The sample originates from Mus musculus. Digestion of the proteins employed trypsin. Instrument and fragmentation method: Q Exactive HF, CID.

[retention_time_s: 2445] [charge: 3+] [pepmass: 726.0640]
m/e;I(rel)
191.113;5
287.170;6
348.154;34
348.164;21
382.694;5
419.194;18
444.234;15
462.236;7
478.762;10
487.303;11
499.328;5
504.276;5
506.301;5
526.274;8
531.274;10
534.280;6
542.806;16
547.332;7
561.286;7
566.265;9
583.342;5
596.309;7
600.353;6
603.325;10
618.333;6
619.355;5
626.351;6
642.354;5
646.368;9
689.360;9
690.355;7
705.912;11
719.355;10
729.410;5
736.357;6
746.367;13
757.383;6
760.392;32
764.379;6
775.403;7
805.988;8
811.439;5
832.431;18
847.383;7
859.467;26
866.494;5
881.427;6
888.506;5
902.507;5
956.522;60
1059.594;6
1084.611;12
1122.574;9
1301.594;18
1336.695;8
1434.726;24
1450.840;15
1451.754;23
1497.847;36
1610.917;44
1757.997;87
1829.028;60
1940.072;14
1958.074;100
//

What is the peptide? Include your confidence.
AFEAFLSNIVKPVASDIQAR
Match probability: 99%
Other candidates: n/a

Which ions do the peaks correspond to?
487.303: y4; 689.360: y6; 760.392: y7; 859.467: y8; 956.522: y9; 478.762: y9²⁺; 1084.611: y10; 542.806: y10²⁺; 705.912: y13²⁺; 1497.847: y14; 1610.917: y15; 1757.997: y16; 1829.028: y17; 1958.074: y18; 348.154: b3; 419.194: b4; 566.265: b5; 583.342: y11-H2O²⁺; 1940.072: y18-H2O; 462.236: FLSN internal